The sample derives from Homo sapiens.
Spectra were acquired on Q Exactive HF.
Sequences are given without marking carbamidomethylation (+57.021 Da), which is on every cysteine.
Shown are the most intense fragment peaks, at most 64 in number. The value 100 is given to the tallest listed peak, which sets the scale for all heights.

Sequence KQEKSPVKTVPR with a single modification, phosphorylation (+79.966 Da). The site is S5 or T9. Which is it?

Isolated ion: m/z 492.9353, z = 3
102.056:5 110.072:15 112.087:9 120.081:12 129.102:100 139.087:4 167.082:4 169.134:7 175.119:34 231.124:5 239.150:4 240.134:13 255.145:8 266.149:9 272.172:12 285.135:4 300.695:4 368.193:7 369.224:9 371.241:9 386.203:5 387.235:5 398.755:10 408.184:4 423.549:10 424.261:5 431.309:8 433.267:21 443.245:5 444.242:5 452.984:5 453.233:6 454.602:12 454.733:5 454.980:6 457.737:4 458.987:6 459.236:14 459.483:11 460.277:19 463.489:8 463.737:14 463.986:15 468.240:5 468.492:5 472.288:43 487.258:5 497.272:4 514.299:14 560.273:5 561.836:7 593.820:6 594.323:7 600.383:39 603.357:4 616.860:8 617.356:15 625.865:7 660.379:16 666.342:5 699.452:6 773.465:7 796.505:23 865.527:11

The modification is located at S5, i.e. KQEKS(ph)PVKTVPR. Take y4+ at 472.288, y5+ at 600.383 and y7+ at 796.505: this evidence fits S5 and not T9.

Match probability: 99%
Fragment assignments:
  102.056 imm E
  112.087 imm R-NH3
  120.081 b2-H2O++
  175.119 y1+
  239.150 b2-H2O+
  240.134 b2-NH3+
  255.145 y2-NH3+
  272.172 y2+
  300.695 y5++
  368.193 b3-H2O+
  371.241 y3+
  386.203 b3+
  398.755 y7++
  433.267 y8-H3PO4++
  460.277 precursor-H3PO4+++
  472.288 y4+
  487.258 precursor-NH3+++
  497.272 b4-NH3+
  514.299 b4+
  561.836 y10-H3PO4++
  600.383 y5+
  625.865 y11-H3PO4++
  666.342 y11-NH3++
  699.452 y6+
  796.505 y7+
  865.527 y8-H3PO4+